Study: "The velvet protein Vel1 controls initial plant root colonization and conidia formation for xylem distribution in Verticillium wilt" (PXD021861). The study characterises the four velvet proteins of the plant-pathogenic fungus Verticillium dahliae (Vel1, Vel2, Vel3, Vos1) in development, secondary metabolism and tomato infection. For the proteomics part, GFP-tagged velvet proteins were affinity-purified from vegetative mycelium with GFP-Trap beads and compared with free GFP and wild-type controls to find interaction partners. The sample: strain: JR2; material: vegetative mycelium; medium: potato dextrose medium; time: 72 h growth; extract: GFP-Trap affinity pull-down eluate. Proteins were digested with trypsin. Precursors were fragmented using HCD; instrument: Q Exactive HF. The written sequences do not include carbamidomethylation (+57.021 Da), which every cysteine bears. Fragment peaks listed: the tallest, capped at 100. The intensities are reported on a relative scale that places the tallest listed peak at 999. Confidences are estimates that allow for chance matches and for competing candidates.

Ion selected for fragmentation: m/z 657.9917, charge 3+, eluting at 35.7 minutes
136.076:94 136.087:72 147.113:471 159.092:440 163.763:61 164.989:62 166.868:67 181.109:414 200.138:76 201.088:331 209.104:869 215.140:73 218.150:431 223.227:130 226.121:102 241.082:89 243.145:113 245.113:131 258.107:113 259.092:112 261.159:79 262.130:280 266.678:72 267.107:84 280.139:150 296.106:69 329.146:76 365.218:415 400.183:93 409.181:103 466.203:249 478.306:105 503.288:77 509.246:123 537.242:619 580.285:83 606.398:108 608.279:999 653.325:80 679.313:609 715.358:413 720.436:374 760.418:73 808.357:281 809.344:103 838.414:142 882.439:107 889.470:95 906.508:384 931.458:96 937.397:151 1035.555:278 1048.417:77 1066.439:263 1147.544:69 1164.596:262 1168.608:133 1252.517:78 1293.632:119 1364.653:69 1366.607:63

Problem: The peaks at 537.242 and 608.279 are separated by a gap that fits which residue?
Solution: The spacing comes out at 71.037. That corresponds to alanine (A), residue mass 71.037.

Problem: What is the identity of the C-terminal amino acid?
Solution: K = lysine.

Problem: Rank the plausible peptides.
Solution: HAAEGAAAEEEWNKLFAK
Match confidence: high, 99%

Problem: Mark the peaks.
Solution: y1 (147.113) | imm(W) (159.092) | a2 (181.109) | y2-H2O (200.138) | internal-AE (201.088) | b2 (209.104) | y2 (218.150) | internal-EE-H2O (241.082) | internal-NK (243.145) | internal-AEG (258.107) | internal-EE (259.092) | internal-LF (261.159) | b3-H2O (262.130) | b3 (280.139) | internal-AAEG (329.146) | y3 (365.218) | b4 (409.181) | b5 (466.203) | y4 (478.306) | a6 (509.246) | b6 (537.242) | a7 (580.285) | y5 (606.398) | b7 (608.279) | b8 (679.313) | y6 (720.436) | b9 (808.357) | y15-NH3²⁺ (838.414) | y16²⁺ (882.439) | y7 (906.508) | b10 (937.397) | y8 (1035.555) | b11-H2O (1048.417) | b11 (1066.439) | y9 (1164.596) | b12 (1252.517) | y10 (1293.632)

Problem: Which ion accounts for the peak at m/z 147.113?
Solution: Assignment for m/z 147.113: y1, i.e. the last residue (K), charge 1+.